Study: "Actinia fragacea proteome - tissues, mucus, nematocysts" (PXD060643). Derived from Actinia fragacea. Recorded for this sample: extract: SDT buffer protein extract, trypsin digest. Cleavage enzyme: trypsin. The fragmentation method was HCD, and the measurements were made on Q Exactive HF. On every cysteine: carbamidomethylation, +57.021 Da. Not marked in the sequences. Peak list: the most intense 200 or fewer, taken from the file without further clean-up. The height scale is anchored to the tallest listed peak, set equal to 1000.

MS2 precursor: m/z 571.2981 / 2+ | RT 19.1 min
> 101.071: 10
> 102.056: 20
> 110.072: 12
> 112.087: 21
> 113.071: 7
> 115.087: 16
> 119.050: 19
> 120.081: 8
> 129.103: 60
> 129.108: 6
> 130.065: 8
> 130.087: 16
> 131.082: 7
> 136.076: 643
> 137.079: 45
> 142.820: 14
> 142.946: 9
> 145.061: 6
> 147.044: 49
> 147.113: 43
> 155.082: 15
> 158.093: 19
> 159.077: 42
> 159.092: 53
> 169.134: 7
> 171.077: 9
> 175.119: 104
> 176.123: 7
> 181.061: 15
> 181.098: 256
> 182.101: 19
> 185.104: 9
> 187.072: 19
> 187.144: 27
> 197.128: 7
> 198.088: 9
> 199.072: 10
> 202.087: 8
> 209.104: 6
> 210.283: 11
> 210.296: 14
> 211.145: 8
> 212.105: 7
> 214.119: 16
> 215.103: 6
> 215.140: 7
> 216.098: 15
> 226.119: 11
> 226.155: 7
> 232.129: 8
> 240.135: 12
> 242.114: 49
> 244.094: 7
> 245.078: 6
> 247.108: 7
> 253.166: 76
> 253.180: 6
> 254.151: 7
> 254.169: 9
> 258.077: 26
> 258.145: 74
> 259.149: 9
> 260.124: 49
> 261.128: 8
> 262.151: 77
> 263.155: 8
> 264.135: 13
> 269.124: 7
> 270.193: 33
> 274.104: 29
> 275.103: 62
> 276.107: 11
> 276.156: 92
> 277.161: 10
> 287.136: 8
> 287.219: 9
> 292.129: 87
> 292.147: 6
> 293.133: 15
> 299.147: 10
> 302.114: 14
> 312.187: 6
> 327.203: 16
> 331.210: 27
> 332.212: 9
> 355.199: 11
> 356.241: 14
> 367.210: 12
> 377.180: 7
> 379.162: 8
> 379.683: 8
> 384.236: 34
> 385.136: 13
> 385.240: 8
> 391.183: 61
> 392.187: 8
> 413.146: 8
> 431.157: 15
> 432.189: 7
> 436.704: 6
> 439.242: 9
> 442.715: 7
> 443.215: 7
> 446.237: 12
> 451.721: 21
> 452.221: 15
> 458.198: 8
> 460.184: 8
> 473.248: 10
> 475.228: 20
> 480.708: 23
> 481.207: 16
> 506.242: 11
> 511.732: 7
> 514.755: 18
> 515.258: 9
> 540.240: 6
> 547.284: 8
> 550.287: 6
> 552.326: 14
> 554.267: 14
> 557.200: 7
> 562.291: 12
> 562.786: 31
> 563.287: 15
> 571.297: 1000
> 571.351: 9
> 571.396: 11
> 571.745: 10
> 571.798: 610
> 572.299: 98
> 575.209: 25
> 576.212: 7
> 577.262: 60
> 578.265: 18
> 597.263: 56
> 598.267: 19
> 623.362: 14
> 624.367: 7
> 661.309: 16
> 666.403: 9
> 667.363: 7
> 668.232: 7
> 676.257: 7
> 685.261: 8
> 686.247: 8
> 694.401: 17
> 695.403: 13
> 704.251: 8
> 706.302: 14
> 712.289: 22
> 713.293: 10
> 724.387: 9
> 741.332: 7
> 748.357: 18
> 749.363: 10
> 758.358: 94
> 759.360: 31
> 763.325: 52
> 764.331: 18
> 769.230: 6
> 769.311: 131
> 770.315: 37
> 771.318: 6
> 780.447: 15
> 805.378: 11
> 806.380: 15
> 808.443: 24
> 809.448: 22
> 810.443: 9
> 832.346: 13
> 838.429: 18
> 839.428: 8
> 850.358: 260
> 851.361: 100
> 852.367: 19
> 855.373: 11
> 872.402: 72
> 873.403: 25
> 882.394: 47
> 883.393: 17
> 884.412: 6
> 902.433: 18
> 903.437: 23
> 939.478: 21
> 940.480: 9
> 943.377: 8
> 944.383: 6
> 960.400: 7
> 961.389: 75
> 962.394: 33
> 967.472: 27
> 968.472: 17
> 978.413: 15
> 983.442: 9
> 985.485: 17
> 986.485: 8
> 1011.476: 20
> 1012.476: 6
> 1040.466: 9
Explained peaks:
mz,ion
175.119,y1+
475.228,y4+
661.309,y5+
758.358,y6+
379.683,y6++
872.402,y7+
436.704,y7++
514.755,y8++
270.193,b2+
384.236,b3+
667.363,b5+
724.387,b6+
838.429,b7+
967.472,b8+
158.093,y1-NH3+
287.136,y2-NH3+
458.198,y4-NH3+
741.332,y6-NH3+
855.373,y7-NH3+
1011.476,y8-NH3+
506.242,y8-NH3++
253.166,b2-NH3+
367.210,b3-NH3+
356.241,a3+
810.443,a7+
939.478,a8+
562.291,precursor-H2O++
562.786,precursor-NH3++
571.297,precursor++
102.056,E immonium
112.087,R-NH3 immonium
159.092,W immonium
176.123,y1+ isotope
254.169,b2-NH3+ isotope
385.240,b3+ isotope
515.258,y8++ isotope
563.287,precursor-NH3++ isotope
759.360,y6+ isotope
839.428,b7+ isotope
873.403,y7+ isotope
940.480,a8+ isotope
968.472,b8+ isotope
1012.476,y8-NH3+ isotope
Best candidate: IRNPWGNER
Confidence: 0.99
PTMs: none; Formula: C49H76N18O14; Calculated monoisotopic mass: 1140.5788 Da; Precursor mass error: +2.5 ppm; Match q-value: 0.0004; Protein match: Calpain-B-like isoform X1 (LOC116292719, A0A6P8HTG6); Observed mass: 1140.582 Da; Order taken from the database: none
Another precursor seems to contribute: YQSGEWDEK, 2+, precursor 571.25. Ions: y1+ 147.113, y2+ 276.156, b2+ 292.129, b3+ 379.162, y3+ 391.183, y4+ 577.262, y5+ 706.302, y6+ 763.325, y7+ 850.358, y8+ 978.413